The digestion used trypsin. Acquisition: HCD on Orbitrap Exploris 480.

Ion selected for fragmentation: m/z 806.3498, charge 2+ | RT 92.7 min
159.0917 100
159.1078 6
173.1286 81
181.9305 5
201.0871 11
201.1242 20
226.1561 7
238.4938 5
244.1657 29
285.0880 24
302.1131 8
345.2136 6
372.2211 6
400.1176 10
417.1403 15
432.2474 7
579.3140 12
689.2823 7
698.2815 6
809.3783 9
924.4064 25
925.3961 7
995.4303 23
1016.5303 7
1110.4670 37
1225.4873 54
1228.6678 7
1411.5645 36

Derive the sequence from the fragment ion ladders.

The uncharged mass of the precursor at m/z 806.3498 (2+) is 1610.685 Da.

For the y series, read from the C-terminus and start from water plus a proton (19.018):
y2 244.1657: +225.1479 = a gap, perhaps K + P
y3 345.2136: +101.0479 = T
y4 432.2474: +87.0338 = S
y5 579.3140: +147.0666 = F
y7 809.3783: +230.0643 = a gap consistent with D + D
y8 924.4064: +115.0281 = D
y9 995.4303: +71.0239 = A
y10 1110.4670: +115.0367 = D
y11 1225.4873: +115.0203 = D
y12 1411.5645: +186.0772 = W
Last y -> MH+ (whole peptide): 200.13 = a gap, perhaps L/I + S, or T + V

Together the steps give <200.13>WDDAD<230.0643>FST<225.1479>, with each open stretch written as its mass.

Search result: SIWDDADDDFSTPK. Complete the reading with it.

200.13 = SI (calculated 200.116)
230.0643 = DD (calculated 230.054)
225.1479 = PK (calculated 225.148)
The peptide's calculated mass is 1610.674 Da.

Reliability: 90%
Fragment matches: Imm-W 159.0917 | a2 173.1286 | y11 1225.4873 | y10 1110.4670 | y12 1411.5645 | y2 244.1657 | y8 924.4064 | y9 995.4303 | b2 201.1242 | internal WDD 417.1403 | y5 579.3140 | y7 809.3783 | internal WD 302.1131 | y4 432.2474 | y2-H2O 226.1561 | y3 345.2136